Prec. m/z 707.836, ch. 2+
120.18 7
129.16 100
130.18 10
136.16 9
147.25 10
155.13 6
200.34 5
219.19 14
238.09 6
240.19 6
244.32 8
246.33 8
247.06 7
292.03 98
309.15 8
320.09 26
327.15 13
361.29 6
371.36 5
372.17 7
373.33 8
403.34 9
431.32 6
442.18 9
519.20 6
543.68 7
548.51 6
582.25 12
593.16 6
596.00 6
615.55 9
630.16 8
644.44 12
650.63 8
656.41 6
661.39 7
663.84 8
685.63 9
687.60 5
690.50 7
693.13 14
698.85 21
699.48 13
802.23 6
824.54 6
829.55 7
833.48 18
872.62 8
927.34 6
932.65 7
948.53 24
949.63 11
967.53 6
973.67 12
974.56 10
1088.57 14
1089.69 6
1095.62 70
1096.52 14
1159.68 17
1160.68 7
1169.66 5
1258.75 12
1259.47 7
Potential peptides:
- [+57.0215]-VYFDWEDQKK, probability 75%
Precursor neutral mass: 1413.657 Da
Explained peaks:
y1 147.25
y3 403.34
y6 833.48
y7 948.53
y8 1095.62
y8 2+ 548.51
y9 1258.75
b2 320.09
b4 582.25
a1 129.16
a2 292.03
precursor-H2O 2+ 698.85
F immonium 120.18
Y immonium 136.16
y7 isotope 949.63
y8 isotope 1096.52

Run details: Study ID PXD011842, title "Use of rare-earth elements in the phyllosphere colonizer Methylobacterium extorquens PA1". The biological material was derived from Methylorubrum extorquens PA1. Sample details: strain: PA1; material: bacterial cells. Proteins were digested with trypsin. Which instrument and fragmentation? Orbitrap Fusion and HCD. Low-resolution MS/MS; allow 0.5 m/z on fragment masses.